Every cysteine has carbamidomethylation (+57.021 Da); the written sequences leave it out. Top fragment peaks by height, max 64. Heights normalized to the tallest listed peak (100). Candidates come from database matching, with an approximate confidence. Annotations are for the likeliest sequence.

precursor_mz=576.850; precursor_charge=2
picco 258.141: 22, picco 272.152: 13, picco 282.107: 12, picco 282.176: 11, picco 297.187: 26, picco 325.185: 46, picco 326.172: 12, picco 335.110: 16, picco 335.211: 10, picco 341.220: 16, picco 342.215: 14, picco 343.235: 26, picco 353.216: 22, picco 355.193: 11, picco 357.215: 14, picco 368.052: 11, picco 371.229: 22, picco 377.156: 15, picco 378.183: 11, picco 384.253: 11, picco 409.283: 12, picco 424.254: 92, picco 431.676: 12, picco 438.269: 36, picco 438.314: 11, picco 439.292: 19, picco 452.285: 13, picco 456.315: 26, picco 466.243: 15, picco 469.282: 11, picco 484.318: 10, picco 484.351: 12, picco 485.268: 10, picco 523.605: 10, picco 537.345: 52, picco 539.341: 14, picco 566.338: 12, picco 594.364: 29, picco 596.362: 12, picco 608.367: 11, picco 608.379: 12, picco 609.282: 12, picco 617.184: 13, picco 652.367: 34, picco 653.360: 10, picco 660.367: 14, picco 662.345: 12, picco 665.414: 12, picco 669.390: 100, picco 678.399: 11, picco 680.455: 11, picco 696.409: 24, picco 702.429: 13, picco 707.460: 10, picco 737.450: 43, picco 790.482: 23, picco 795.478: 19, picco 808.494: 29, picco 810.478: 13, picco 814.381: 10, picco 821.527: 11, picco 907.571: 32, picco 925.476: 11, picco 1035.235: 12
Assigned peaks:
325.185 int(PVGA)
341.220 int(GAVI)
343.235 a4
353.216 b4-H2O
371.229 b4
424.254 int(PVGAV)
456.315 a5
484.318 b5
652.367 y7-NH3
669.390 y7
737.450 b8
790.482 b9-H2O
808.494 b9
907.571 b10
Interpretation: ISLGLPVGAVIN
P(correct): 70%
Other possibilities: anything else, probability 30%

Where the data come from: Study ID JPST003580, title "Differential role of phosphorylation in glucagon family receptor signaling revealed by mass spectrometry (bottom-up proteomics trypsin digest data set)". Biological source: Homo sapiens. Sample details: strain: FreeStyle 293-F; material: cells; treatment: biotinylated GCGR antagonist; dose: 1 µM; time: 10 min. Digestion was done with trypsin.